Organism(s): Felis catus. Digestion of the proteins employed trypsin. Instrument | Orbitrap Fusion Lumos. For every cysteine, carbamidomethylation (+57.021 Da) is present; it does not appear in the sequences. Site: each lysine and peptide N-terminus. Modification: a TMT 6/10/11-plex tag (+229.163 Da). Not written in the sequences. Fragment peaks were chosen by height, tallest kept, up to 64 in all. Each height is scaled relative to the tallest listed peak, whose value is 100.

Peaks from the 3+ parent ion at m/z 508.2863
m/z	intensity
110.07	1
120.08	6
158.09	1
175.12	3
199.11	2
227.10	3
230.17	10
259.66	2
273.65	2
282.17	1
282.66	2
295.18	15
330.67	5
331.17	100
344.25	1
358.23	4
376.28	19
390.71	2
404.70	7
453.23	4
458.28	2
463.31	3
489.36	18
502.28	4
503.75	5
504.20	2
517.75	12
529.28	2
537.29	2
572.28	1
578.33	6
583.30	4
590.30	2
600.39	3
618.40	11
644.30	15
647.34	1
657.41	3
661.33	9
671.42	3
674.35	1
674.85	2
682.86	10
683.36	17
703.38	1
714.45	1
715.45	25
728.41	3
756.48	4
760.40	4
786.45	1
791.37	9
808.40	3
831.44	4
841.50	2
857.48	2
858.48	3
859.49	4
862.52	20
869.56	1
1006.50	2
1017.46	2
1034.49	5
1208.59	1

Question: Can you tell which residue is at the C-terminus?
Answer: Lysine (K).

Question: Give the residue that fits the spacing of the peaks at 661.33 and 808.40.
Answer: Gap 147.07: phenylalanine (F), residue mass 147.07.

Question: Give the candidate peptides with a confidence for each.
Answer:
1) RCDFPEIK - very high, 99%

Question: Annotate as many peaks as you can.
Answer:
y1 376.28
y2 489.36
y3 618.40
y4 715.45
y4++ 358.23
y5 862.52
b2++ 273.65
b3 661.33
b3++ 331.17
b4 808.40
b4++ 404.70
b5++ 453.23
b6 1034.49
b6++ 517.75
y3-H2O 600.39
b2-NH3 529.28
b3-NH3 644.30
b4-NH3 791.37
b6-NH3 1017.46
a6 1006.50
prec-H2O+++ 502.28
internal-PE-CO 199.11
internal-PE 227.10
Imm-F 120.08
tag ion 230.17

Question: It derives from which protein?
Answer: Sushi domain-containing protein (A0ABI7ZLC8), residues 14 to 21.

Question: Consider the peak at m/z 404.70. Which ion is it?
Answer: m/z 404.70 corresponds to b4++, i.e. the first 4 residues (RCDF), charge 2+.

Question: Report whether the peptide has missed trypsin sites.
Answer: 1 found, after R1.

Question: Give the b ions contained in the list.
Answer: b2, b3, b4, b5 and b6.